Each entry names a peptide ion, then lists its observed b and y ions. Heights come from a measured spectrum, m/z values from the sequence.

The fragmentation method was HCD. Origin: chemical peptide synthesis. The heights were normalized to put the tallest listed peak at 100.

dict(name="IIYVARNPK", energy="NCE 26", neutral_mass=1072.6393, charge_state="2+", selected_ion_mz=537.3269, MZ=[227.175, 244.166, 358.208, 390.239, 424.243, 480.785, 514.310, 585.347, 684.415, 716.445, 830.488, 847.478, 960.562], rel=[35, 9, 2, 11, 48, 26, 4, 19, 21, 2, 18, 100, 7], ann=["b2", "y2", "y3", "b3", "y7++", "y8++", "y4", "y5", "y6", "b6", "b7", "y7", "y8"])

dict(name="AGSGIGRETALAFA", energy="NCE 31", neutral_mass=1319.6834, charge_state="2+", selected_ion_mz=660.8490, MZ=[129.066, 216.098, 273.119, 386.203, 616.325, 878.473, 935.495, 1048.579, 1105.600], rel=[3, 3, 18, 10, 2, 14, 100, 7, 5], ann=["b2", "b3", "b4", "b5", "b13++", "y8", "y9", "y10", "y11"])

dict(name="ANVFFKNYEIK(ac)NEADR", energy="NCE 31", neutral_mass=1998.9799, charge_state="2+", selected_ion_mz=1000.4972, MZ=[175.119, 186.087, 285.156, 290.146, 361.183, 432.224, 490.226, 579.293, 604.269, 711.355, 774.374, 784.889, 821.430, 858.423, 887.458, 907.957, 964.979, 984.494, 1016.501, 1179.564, 1293.607, 1396.726, 1421.702, 1568.770, 1715.839], rel=[27, 68, 81, 2, 16, 21, 3, 11, 15, 21, 22, 12, 9, 17, 28, 7, 2, 3, 34, 53, 100, 2, 56, 33, 14], ann=["y1", "b2", "b3", "y2", "y3", "b4", "y4", "b5", "y5", "y11++", "y6", "y12++", "b7", "y13++", "y7", "y14++", "y15++", "b8", "y8", "y9", "y10", "b11", "y11", "y12", "y13"])

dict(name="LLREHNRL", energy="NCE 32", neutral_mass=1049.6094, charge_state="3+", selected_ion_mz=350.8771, MZ=[270.156, 288.203, 383.277, 402.246, 412.728, 460.265, 469.270, 539.305, 668.347], rel=[2, 4, 2, 20, 100, 2, 73, 12, 14], ann=["y4++", "y2", "b3", "y3", "y6++", "b7++", "y7++", "y4", "y5"])

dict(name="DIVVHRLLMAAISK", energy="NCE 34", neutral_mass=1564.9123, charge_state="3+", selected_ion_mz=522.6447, MZ=[147.113, 229.118, 234.145, 328.187, 347.229, 360.711, 417.253, 418.266, 473.795, 489.303, 501.810, 539.315, 570.340, 574.834, 610.353, 619.874, 669.408, 725.950, 733.428, 833.499, 846.512, 1219.698], rel=[25, 50, 46, 16, 8, 4, 5, 6, 6, 8, 7, 5, 50, 10, 11, 74, 100, 1, 3, 1, 3, 1], ann=["y1", "b2", "y2", "b3", "y3", "b6++", "b7++", "y4", "b8++", "y5", "y9++", "b9++", "y10++", "b10++", "b11++", "y11++", "y12++", "y13++", "y7", "b7", "y8", "b11"])

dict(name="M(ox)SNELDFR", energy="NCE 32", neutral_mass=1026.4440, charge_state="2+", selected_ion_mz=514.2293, MZ=[175.119, 235.075, 322.187, 349.118, 437.214, 478.160, 550.298, 679.341, 793.384, 880.416], rel=[9, 19, 100, 6, 41, 6, 29, 24, 35, 26], ann=["y1", "b2", "y2", "b3", "y3", "b4", "y4", "y5", "y6", "y7"])

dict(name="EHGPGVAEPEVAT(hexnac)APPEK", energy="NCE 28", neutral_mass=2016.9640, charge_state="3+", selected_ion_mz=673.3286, MZ=[147.113, 267.109, 324.130, 373.208, 470.261, 541.298, 577.273, 621.317, 648.310, 777.353, 1003.448], rel=[7, 40, 20, 9, 100, 19, 27, 7, 12, 44, 8], ann=["y1", "b2", "b3", "y3", "y4", "y5", "b6", "y10++", "b7", "b8", "b10"])

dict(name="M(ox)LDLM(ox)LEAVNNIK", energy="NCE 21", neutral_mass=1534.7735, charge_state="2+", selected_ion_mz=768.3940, MZ=[147.113, 260.197, 261.127, 374.240, 376.154, 488.283, 489.238, 587.351, 636.273, 658.388, 749.357, 787.431, 878.400, 900.515, 949.437, 1047.550, 1160.634, 1275.661, 1389.675], rel=[29, 14, 86, 29, 86, 100, 43, 43, 71, 86, 43, 100, 43, 100, 29, 86, 43, 71, 14], ann=["y1", "y2", "b2", "y3", "b3", "y4", "b4", "y5", "b5", "y6", "b6", "y7", "b7", "y8", "b8", "y9", "y10", "y11", "b12"])

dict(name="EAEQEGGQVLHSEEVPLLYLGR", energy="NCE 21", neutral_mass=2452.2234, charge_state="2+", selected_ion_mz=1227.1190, MZ=[175.119, 232.140, 345.224, 508.288, 829.332, 831.509, 905.497, 928.401, 930.577, 934.007, 998.529, 1041.485, 1059.620, 1062.558, 1127.079, 1162.598, 1178.544, 1188.662, 1265.576, 1275.694, 1394.618, 1412.753, 1523.661, 1525.837, 1622.729, 1752.964, 1945.950], rel=[4, 12, 18, 26, 14, 100, 8, 33, 31, 44, 12, 29, 13, 23, 21, 15, 56, 19, 22, 66, 13, 52, 24, 40, 62, 15, 12], ann=["y1", "y2", "y3", "y4", "b8", "y7", "y16++", "b9", "y8", "y17++", "y18++", "b10", "y9", "y19++", "y20++", "y21++", "b11", "y10", "b12", "y11", "b13", "y12", "b14", "y13", "b15", "y15", "b18"])

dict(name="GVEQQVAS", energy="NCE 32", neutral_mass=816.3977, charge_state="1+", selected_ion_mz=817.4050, MZ=[157.097, 286.140, 414.198, 542.257, 641.325], rel=[32, 53, 62, 100, 51], ann=["b2", "b3", "b4", "b5", "b6"])

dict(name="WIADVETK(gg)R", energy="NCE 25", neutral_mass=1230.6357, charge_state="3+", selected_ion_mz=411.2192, MZ=[175.119, 259.656, 300.171, 324.177, 371.208, 373.711, 417.257, 431.225, 466.743, 486.235, 518.305, 523.285, 585.303, 647.347, 714.346, 746.416, 861.442, 932.480], rel=[17, 9, 24, 3, 3, 23, 24, 8, 27, 20, 100, 10, 10, 69, 2, 20, 21, 9], ann=["y1", "y3++", "b2", "y4++", "b3", "y5++", "y2", "y6++", "y7++", "b4", "y3", "y8++", "b5", "y4", "b6", "y5", "y6", "y7"])